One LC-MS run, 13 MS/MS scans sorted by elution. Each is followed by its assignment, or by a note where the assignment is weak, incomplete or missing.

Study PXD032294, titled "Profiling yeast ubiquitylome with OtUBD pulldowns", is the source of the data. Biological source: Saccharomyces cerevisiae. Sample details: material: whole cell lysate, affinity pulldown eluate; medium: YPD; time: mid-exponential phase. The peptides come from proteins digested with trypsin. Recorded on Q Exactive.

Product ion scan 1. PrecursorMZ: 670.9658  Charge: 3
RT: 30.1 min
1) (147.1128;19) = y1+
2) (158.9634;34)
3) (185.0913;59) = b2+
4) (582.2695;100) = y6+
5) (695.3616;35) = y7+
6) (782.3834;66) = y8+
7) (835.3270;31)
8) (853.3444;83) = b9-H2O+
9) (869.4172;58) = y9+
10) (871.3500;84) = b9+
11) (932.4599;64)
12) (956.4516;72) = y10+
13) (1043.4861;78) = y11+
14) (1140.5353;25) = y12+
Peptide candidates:
- SPSHSNSSSPSSSSLSSSSSK [90%]

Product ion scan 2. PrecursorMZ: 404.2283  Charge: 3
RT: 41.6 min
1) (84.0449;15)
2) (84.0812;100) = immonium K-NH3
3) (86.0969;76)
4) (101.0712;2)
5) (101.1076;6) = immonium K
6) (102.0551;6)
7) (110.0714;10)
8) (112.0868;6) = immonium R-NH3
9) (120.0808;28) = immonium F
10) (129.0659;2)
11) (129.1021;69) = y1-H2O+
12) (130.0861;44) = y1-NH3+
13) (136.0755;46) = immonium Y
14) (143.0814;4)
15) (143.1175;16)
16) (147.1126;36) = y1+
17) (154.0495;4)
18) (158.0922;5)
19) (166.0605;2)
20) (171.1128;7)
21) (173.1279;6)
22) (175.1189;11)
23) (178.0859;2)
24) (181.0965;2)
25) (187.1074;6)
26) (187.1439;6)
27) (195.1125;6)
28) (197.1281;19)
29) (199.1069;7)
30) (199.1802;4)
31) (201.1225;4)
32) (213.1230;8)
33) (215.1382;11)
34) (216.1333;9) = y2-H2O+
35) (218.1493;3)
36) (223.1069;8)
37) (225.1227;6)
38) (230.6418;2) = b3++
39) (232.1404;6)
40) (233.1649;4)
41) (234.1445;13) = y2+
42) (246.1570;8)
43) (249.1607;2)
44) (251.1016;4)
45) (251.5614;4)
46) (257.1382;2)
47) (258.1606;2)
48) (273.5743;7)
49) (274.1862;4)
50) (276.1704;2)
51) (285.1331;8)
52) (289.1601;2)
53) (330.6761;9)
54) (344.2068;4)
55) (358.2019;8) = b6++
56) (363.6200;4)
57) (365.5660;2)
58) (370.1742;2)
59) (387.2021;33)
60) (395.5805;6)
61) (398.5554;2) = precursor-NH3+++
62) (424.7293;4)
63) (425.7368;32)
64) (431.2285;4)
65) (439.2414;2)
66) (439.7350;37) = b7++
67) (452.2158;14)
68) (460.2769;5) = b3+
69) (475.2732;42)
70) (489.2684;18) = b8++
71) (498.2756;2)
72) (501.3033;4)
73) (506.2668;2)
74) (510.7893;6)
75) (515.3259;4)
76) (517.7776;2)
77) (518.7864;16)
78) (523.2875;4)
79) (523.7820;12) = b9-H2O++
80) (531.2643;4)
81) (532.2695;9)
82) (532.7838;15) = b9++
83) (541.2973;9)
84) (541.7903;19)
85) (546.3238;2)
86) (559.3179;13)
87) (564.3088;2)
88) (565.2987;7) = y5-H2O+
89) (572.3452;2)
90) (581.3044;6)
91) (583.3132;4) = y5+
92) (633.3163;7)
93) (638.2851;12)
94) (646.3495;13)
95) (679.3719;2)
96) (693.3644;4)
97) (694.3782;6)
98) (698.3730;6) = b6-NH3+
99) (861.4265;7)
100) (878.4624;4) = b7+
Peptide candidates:
- FRRPASYVSK [99%]

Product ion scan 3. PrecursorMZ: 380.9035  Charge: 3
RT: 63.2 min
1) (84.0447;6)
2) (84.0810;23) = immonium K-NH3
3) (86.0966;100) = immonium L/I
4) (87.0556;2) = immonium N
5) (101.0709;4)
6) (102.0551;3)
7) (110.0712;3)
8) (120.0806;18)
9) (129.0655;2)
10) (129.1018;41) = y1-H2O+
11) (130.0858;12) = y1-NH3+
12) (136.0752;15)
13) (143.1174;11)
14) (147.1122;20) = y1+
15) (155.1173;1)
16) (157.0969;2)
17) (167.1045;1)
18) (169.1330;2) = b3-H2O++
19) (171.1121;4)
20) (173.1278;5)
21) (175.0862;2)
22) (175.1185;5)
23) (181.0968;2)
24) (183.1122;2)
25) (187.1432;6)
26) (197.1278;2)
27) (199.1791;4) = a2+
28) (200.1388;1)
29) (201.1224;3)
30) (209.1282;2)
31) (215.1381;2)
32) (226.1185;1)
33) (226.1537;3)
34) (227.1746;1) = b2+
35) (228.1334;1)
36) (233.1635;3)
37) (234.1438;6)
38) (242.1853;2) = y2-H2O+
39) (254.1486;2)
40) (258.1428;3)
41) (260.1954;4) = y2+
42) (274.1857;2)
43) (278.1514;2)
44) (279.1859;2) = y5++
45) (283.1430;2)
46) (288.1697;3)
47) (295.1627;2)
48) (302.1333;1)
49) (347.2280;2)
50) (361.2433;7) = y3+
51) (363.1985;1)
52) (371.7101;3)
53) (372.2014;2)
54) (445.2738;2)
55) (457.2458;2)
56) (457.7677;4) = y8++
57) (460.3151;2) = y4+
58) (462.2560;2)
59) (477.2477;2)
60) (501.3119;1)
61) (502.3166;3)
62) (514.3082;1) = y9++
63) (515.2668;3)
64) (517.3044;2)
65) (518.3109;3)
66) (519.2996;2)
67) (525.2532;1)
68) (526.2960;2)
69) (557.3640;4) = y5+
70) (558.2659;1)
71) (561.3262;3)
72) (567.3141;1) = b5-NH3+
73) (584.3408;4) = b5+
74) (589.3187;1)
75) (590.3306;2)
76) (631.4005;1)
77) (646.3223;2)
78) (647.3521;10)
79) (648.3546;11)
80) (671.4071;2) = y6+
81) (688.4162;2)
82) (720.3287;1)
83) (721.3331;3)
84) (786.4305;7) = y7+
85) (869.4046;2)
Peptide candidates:
- ILKDNPVTLK [99%]

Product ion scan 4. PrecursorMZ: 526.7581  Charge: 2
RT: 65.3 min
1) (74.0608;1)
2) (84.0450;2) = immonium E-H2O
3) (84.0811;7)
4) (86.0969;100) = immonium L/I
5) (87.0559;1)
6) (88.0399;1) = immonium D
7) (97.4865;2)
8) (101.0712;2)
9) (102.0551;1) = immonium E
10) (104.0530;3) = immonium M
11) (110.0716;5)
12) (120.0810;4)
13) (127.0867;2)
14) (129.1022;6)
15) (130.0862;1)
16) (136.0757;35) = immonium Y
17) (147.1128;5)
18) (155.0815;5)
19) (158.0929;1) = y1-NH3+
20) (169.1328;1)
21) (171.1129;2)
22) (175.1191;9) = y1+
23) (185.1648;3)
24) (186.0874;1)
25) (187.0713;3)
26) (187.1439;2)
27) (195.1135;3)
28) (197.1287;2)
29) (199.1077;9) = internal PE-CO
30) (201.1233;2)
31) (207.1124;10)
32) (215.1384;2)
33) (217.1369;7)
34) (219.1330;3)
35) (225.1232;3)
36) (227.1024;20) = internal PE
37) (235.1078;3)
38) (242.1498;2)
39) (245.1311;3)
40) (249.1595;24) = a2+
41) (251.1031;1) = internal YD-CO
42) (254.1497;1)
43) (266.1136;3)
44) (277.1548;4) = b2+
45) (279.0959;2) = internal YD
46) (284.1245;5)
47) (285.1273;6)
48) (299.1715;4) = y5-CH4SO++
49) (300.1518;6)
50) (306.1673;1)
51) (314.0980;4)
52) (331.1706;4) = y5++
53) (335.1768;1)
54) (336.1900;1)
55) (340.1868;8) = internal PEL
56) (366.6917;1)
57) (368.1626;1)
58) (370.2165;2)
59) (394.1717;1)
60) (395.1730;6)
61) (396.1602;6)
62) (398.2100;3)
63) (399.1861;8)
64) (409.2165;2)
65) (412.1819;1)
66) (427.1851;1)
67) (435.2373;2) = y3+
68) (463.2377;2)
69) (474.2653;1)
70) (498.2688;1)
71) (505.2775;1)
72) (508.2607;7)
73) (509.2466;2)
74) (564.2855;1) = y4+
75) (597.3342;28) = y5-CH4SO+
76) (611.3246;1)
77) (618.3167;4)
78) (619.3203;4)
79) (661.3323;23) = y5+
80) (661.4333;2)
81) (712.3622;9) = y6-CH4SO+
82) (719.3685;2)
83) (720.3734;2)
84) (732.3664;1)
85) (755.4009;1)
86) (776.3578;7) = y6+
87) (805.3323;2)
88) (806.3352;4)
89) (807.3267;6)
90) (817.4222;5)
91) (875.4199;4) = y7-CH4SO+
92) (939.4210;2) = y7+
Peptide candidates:
- IYDPELM[Oxidation]R [99%]

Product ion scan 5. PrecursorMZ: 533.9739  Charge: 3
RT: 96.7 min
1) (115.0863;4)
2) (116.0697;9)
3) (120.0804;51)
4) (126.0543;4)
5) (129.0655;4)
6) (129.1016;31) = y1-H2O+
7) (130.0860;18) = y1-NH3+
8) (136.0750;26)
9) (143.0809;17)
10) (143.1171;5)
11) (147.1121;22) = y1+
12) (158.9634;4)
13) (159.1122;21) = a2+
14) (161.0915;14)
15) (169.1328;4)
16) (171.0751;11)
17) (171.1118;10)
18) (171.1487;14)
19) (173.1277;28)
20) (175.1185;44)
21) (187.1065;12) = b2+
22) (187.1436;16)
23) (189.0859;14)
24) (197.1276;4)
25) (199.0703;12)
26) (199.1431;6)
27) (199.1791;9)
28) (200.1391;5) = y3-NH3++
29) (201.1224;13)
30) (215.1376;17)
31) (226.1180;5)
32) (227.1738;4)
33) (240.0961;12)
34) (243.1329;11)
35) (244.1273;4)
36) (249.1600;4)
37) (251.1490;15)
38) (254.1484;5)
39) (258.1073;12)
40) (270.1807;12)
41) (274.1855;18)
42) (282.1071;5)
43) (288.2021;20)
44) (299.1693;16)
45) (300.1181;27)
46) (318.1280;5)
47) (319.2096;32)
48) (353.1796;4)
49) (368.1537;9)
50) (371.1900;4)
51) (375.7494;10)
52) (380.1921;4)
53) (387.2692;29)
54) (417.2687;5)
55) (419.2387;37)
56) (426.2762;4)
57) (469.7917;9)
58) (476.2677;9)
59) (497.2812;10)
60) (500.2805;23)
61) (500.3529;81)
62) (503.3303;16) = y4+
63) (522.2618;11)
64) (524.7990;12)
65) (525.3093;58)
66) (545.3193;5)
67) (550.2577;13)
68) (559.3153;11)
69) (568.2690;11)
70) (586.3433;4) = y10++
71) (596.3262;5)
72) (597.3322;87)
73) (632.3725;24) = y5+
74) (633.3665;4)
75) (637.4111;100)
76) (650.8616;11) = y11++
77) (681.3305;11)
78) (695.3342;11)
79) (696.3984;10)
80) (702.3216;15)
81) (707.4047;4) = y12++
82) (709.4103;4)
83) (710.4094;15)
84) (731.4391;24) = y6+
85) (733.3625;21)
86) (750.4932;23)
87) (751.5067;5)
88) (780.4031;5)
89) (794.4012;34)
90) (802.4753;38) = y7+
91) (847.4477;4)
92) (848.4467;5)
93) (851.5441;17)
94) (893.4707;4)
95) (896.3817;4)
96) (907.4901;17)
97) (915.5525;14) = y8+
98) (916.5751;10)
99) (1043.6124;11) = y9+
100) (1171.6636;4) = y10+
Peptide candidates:
- VSIEQQLAVESIRK [90%]

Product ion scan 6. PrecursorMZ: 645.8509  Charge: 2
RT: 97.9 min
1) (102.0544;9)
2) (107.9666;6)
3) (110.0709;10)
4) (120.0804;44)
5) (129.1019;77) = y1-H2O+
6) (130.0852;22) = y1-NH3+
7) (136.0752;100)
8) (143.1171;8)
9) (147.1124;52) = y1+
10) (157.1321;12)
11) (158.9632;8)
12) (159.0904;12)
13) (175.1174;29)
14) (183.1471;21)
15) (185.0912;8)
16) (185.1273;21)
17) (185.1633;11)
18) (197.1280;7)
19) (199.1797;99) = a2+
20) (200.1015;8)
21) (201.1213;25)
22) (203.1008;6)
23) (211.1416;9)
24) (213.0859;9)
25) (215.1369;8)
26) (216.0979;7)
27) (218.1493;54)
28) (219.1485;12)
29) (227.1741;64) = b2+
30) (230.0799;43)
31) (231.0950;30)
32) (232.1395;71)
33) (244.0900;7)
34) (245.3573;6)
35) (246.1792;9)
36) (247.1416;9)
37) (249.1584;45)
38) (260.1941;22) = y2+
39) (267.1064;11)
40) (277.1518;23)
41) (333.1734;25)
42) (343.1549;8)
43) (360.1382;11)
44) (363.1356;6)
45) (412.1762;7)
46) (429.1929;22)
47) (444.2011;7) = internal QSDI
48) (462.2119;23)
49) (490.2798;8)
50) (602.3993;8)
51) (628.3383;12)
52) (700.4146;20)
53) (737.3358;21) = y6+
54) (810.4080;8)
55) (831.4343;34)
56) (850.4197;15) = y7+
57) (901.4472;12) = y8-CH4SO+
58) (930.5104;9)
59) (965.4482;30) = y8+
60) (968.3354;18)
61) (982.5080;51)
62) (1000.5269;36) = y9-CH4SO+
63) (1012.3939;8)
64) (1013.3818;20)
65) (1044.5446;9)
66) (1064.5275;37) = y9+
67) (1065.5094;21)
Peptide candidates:
- ILVDIM[Oxidation]QSDIK [99%]

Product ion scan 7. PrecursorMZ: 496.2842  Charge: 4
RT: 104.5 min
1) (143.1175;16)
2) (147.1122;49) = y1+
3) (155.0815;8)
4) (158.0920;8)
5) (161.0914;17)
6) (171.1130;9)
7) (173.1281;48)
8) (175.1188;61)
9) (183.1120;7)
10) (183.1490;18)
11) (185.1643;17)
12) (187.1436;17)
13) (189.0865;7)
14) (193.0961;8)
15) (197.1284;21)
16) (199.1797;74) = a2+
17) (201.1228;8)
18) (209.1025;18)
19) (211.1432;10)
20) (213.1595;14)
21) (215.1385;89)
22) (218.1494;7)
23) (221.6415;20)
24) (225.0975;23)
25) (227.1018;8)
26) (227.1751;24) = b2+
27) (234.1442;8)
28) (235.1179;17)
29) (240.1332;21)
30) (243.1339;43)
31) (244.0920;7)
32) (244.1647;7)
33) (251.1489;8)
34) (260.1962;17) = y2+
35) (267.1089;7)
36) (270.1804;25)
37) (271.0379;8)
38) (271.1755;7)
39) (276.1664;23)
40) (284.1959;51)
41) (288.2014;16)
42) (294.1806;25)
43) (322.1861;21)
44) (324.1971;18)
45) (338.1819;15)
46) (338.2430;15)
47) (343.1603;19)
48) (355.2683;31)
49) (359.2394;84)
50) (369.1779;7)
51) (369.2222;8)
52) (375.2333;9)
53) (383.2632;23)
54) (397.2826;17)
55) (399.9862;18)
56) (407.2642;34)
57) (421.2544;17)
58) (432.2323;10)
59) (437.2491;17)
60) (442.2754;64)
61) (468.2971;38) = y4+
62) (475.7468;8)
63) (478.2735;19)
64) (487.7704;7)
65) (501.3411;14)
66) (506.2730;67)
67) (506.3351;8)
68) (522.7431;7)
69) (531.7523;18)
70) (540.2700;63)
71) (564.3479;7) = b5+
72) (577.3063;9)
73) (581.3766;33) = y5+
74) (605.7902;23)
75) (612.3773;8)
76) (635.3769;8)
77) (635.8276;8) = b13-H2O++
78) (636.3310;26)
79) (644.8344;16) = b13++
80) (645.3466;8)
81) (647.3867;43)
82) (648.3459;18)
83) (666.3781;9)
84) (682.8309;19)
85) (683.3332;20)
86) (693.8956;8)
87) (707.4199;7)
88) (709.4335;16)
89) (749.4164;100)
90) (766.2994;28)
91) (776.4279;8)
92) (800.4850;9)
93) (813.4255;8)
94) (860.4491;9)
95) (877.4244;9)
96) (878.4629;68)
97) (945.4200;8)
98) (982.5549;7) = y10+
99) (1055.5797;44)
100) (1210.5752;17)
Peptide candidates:
- ILSHLIGHEGSGSLLAHLK [90%]

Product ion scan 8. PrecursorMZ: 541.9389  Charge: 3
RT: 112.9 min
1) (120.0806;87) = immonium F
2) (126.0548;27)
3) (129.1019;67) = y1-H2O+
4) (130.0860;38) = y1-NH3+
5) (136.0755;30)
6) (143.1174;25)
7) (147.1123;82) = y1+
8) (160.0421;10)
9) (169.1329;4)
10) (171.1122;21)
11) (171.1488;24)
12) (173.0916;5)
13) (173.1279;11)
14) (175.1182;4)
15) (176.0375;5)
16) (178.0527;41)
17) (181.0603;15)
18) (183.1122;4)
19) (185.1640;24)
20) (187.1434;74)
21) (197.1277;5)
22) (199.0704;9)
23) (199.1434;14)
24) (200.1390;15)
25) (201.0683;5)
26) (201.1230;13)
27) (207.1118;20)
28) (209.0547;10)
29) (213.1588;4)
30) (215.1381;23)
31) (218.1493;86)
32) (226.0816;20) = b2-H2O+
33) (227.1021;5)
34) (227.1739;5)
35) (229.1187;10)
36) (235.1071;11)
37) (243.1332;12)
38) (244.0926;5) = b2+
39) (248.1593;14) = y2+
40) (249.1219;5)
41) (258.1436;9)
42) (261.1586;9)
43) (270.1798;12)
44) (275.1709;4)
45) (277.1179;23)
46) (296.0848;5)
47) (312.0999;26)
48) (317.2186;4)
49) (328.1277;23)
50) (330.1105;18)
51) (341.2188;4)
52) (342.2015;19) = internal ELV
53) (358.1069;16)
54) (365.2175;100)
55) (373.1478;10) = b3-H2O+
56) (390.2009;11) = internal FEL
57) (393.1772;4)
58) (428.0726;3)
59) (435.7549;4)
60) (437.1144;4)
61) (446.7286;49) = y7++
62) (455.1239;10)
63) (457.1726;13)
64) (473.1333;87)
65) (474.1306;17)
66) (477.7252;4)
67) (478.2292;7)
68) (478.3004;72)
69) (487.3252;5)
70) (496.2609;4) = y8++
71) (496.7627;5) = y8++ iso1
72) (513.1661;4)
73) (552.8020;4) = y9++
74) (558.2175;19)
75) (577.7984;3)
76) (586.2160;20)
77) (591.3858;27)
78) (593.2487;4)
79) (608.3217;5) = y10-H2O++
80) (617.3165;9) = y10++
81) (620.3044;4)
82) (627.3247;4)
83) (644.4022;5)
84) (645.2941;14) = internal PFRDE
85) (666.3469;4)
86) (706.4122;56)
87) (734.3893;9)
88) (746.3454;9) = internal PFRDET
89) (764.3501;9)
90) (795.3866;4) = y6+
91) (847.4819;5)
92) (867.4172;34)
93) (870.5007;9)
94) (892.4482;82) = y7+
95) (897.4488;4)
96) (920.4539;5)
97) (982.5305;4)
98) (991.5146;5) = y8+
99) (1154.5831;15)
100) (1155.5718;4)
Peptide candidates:
- ENFELVPFRDETK [99%]

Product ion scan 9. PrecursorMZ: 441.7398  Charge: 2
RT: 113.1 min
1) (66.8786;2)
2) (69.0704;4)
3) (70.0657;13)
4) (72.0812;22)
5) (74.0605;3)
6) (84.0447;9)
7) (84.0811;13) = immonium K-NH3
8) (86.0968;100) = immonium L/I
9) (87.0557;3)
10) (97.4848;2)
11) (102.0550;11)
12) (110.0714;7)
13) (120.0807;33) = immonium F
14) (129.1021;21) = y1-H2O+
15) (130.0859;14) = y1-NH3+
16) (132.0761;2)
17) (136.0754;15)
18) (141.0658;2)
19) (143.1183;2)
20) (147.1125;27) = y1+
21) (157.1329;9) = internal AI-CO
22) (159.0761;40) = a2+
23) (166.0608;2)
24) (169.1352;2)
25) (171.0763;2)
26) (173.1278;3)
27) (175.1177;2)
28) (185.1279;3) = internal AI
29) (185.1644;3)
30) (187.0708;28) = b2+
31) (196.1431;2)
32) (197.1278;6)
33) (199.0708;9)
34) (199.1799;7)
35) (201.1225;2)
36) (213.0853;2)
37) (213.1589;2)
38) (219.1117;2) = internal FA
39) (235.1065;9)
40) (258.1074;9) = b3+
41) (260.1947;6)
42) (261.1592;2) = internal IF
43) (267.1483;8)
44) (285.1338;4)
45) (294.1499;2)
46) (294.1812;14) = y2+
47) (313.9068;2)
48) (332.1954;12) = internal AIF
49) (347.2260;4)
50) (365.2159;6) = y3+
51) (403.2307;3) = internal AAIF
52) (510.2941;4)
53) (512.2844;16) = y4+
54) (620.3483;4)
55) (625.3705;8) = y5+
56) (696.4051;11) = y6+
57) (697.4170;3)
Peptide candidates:
- DAAIFAFK [99%]

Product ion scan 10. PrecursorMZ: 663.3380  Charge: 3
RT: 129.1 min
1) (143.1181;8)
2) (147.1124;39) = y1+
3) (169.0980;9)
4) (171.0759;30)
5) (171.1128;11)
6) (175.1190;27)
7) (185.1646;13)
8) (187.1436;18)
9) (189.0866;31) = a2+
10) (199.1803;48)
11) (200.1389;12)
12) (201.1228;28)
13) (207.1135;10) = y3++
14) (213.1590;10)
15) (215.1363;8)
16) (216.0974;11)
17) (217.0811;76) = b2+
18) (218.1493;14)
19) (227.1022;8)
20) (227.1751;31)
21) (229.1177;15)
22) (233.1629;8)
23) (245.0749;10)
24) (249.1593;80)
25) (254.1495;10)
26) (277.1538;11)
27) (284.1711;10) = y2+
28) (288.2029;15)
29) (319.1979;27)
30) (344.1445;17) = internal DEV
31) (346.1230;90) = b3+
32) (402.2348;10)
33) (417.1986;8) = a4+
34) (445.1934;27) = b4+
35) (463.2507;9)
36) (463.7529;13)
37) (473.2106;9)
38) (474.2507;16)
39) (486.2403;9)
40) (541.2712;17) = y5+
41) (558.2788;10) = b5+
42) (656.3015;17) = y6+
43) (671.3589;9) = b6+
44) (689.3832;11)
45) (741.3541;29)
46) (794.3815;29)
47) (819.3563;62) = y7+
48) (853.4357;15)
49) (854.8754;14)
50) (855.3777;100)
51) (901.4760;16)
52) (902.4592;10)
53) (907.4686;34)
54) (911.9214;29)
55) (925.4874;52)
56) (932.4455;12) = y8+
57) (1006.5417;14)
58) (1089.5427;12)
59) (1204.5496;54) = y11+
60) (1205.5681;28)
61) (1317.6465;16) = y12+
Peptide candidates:
- TDEVIILGTNLYDGAEHK [99%]

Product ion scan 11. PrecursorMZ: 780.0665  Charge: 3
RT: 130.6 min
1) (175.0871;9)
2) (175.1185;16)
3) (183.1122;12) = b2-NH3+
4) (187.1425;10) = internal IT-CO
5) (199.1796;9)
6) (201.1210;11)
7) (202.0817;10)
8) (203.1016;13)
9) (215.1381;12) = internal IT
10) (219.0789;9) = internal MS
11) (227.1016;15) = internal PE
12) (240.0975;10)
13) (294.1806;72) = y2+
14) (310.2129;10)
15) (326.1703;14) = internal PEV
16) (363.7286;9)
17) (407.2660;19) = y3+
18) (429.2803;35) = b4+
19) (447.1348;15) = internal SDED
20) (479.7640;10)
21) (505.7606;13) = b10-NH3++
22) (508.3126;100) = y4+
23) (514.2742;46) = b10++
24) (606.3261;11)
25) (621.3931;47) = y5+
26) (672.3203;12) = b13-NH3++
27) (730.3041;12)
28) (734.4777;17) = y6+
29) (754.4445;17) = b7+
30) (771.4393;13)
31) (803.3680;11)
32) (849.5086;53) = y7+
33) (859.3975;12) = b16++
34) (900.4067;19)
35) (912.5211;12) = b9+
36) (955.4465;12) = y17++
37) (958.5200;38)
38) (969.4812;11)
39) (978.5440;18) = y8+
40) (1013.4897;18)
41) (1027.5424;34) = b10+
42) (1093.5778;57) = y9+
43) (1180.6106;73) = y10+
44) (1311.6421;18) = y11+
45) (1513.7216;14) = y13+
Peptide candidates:
- KATKPEVASDMSDEDIITIFK [99%]

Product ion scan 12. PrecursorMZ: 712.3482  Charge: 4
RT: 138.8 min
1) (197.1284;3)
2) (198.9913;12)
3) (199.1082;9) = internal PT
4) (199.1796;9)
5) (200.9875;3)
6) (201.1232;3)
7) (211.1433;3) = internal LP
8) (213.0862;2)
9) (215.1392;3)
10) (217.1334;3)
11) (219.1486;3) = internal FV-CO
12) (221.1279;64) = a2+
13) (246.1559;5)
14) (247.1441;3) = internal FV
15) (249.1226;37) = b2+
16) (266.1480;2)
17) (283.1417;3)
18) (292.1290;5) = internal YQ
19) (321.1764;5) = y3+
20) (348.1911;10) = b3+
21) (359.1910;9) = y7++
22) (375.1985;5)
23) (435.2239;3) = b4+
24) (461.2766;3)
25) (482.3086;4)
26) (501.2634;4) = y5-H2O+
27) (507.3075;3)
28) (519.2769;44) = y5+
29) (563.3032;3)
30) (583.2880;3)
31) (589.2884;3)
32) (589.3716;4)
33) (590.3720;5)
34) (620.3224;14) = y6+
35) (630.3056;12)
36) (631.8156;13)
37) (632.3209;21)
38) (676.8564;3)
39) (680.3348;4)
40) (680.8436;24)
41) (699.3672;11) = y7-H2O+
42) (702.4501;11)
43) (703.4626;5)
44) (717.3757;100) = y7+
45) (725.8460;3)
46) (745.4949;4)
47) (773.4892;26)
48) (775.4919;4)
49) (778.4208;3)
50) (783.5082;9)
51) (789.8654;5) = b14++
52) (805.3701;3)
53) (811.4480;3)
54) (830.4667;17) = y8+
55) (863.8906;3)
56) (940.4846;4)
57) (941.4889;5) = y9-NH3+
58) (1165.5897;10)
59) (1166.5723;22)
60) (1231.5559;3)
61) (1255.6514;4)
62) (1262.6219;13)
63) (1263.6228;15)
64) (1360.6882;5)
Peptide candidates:
- TFVSETADDIEKNQFYQLPTPTSSK [90%]

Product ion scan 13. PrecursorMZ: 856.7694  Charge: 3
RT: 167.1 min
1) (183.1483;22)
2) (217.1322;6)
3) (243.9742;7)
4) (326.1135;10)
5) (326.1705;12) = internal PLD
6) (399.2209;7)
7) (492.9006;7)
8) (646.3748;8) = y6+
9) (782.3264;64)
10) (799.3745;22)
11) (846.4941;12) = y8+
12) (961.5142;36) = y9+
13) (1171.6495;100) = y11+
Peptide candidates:
- LSSSLC[Methylthio]TVATM[Oxidation]AAVPLDSLSADILK [60%]